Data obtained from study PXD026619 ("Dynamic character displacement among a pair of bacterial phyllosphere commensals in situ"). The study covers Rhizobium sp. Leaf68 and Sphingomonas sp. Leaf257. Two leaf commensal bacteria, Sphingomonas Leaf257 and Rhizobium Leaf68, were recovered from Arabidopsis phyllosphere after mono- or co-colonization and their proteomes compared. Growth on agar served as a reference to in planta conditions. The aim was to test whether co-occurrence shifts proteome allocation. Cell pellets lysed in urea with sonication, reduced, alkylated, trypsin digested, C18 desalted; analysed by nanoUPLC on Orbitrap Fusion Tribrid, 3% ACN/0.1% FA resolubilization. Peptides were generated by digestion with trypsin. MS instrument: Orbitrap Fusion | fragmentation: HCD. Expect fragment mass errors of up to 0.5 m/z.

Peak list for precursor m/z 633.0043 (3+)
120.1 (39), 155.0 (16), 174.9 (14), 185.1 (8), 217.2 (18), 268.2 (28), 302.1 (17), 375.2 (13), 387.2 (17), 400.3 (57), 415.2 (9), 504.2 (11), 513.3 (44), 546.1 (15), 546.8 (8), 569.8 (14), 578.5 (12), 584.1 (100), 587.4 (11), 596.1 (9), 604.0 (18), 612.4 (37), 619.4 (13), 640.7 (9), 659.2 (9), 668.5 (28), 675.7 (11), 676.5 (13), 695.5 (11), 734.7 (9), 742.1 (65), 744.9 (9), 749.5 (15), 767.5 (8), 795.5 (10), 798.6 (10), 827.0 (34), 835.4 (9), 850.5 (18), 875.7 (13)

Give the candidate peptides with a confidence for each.
FPGLFEDIQTHVLPAGR (0.99)

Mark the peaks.
584.1 y16³⁺ | 742.1 y13²⁺ | 400.3 y4 | 513.3 y5 | 120.1 imm F | 612.4 y6 | 827.0 y15²⁺ | 668.5 y12²⁺ | 850.5 y8 | 604.0 y11²⁺ | 217.2 a2 | 302.1 b3 | 387.2 a4 | 749.5 y7 | 875.7 y16²⁺ | 798.6 y14²⁺ | 415.2 b4

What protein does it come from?
UDP-N-acetylglucosamine--N-acetylmuramyl-(pentapeptide) pyrophosphoryl-undecaprenol N-acetylglucosamine transferase (murG, A0A147IU63, Sphingomonas sanguinis), residues 44 to 60.

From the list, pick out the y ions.
y4, y5, y6, y7, y8, y11, y12, y13, y14, y15 and y16.